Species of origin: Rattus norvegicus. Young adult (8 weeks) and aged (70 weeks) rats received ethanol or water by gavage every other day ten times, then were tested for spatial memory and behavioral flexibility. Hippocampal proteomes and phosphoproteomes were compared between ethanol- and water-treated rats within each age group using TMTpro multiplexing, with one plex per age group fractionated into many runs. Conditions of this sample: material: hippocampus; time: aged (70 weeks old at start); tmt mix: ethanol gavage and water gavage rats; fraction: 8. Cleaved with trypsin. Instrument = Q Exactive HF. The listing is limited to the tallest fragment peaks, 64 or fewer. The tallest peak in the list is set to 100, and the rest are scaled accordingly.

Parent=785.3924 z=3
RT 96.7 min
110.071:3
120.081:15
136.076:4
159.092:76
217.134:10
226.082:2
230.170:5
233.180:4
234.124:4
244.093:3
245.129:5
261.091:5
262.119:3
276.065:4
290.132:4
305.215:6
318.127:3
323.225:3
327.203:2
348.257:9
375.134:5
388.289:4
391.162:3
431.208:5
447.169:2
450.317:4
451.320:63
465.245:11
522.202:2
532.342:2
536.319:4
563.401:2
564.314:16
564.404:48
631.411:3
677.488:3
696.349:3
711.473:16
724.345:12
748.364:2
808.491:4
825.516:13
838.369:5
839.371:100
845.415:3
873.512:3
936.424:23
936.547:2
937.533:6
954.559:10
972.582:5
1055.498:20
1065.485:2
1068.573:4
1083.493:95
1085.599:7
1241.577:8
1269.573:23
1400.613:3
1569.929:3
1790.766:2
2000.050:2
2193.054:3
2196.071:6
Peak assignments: y1 +K(+304.21) 451.320, y2 +I 564.404, y3 +F 711.473, y4 +N 825.516, y5 +E 954.559, y6 +M 1085.599, b1 +(+304.21)-C(+57.02) 465.245, b2 +V 564.314, b3 +C(+57.02) 724.345, b4 +D 839.371, b5 +P 936.424, b6 +F 1083.493, b7 +W 1269.573, b8 +M 1400.613, b11 +ENF 1790.766, y4-17 808.491, y5-18 936.547, y5-17 937.533, y6-17 1068.573, b6-18 1065.485, a2 536.319, a3 696.349, a6 1055.498, a7 1241.577, PF-28 internal 217.134, EN-18 internal 226.082, NF-28 internal 234.124, EN internal 244.093, PF internal 245.129, ME internal 261.091, NF internal 262.119, C(+57.02)D internal 276.065, WM-28 internal 290.132, WM internal 318.127, VC(+57.02)D internal 375.134, ENF internal 391.162, PFW internal 431.208, WME internal 447.169, MENF internal 522.202, immonium F 120.081, immonium W 159.092, intact tag 305.215
Best candidate: (+304.21)-C(+57.02)VC(+57.02)DPFWMENFIK(+304.21)
Match confidence: secure, 99%
Could also be: none close
PTMs: a TMTpro tag on the N-terminus, carbamidomethylation on C1, carbamidomethylation on C3 and a TMTpro tag on K13; Monoisotopic mass: 2353.1554 Da; Error: -0.0 ppm; Neutral mass: 2353.155 Da; Order taken from the database: none